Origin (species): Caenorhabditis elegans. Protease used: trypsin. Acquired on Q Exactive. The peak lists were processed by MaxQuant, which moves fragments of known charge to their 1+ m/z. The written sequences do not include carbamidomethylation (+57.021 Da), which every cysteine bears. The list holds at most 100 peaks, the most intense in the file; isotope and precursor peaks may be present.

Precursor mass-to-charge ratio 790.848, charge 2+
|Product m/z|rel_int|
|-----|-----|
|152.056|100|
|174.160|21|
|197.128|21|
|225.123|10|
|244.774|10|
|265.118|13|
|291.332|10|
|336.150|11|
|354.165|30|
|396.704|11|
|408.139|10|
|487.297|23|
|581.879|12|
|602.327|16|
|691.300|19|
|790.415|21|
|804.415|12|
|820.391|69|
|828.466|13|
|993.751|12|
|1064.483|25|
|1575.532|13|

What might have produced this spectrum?
(pyro)-QIEYDESMDALQR, very high

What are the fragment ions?
a2 197.128
b2 225.123
b3-18 336.150
b3 354.165
int EYD 408.139
y4 487.297
y5 602.327
y7 820.391

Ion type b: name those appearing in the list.
b2 and b3.